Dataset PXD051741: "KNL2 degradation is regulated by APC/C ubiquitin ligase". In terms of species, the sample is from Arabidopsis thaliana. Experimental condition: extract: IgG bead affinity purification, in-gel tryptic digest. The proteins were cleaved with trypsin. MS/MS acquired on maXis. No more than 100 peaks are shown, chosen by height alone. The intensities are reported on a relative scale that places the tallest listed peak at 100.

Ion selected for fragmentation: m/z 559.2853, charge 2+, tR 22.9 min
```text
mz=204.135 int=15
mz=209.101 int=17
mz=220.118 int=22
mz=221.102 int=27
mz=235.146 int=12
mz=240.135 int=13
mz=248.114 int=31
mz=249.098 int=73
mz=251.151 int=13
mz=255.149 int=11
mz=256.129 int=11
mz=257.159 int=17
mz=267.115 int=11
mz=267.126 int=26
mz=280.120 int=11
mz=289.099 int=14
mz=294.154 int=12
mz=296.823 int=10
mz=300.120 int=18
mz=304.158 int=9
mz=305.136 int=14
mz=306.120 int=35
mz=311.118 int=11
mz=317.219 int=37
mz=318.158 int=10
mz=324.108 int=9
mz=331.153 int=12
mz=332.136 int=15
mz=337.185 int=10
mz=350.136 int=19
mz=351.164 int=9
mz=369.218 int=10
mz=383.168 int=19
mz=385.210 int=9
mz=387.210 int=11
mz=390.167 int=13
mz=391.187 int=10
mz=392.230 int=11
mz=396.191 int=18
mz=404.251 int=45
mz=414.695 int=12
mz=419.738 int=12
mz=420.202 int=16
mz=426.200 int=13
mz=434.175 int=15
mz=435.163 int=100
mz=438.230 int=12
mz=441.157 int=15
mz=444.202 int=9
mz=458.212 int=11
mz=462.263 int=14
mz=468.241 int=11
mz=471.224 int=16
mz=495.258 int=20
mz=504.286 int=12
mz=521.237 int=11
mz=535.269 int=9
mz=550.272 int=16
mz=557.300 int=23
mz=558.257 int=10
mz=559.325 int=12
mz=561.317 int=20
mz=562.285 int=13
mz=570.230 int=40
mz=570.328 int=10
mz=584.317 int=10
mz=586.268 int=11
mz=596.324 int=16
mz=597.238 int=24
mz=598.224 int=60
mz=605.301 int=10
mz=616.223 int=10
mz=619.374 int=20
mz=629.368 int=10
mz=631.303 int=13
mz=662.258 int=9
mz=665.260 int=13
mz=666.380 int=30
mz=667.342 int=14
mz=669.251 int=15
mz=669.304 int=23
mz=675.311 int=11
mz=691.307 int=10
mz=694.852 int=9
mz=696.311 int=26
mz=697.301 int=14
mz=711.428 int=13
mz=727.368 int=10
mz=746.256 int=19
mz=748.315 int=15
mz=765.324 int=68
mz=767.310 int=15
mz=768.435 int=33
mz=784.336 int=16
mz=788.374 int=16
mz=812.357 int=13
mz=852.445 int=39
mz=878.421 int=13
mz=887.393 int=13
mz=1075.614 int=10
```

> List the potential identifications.
1. QHGEYVSLGK [99%]

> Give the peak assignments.
204.135: y2
317.219: y3
404.251: y4
666.380: y6
852.445: y8
495.258: y9++
248.114: b2-H2O
249.098: b2-NH3
305.136: b3-H2O
306.120: b3-NH3
434.175: b4-H2O
435.163: b4-NH3
597.238: b5-H2O
598.224: b5-NH3
696.311: b6-H2O
697.301: b6-NH3
784.336: b7-NH3
550.272: prec-H2O++
350.136: GEY internal